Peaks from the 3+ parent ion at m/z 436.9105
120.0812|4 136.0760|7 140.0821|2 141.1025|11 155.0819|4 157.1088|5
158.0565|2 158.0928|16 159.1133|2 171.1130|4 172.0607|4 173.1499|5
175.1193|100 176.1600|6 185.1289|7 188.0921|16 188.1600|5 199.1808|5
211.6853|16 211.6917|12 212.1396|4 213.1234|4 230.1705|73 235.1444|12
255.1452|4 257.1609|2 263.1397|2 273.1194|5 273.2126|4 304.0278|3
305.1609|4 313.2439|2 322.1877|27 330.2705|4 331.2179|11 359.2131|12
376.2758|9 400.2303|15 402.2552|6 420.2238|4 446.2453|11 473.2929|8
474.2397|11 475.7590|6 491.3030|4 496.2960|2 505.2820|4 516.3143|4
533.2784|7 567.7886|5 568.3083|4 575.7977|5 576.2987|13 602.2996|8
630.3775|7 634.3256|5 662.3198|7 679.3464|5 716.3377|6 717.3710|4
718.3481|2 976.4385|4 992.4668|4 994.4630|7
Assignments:
| m/z | ion |
|---|---|
| 175.12 | y1 +R |
| 475.76 | y6++ |
| 359.21 | b1 +(+229.16)-E |
| 446.25 | b2 +S |
| 533.28 | b3 +S |
| 662.32 | b4 +E |
| 157.11 | y1-H2O |
| 158.09 | y1-NH3 |
| 273.12 | y2-NH3 |
| 630.38 | y3-NH3 |
| 331.22 | a1 |
| 505.28 | a3 |
| 634.33 | a4 |
| 230.17 | intact tag |
Proposed peptide: (+229.16)-ESSEK(+229.16)DR [0.98]
Mods: a TMT 6/10/11-plex tag on the N-terminus and a TMT 6/10/11-plex tag on K5 | Formula: C48[13C]8H95N13[15N]2O20 | Calculated mass: 1307.7087 Da | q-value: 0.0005 | Neutral mass: 1307.710 Da | Order not shown by the fragments: K5-D6

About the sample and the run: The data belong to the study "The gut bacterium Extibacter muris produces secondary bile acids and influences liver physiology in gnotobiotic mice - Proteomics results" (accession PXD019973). Material from Mus musculus was analysed. Sample details: material: liver. Protease for the digest: trypsin. Mass spectrometer: Q Exactive HF.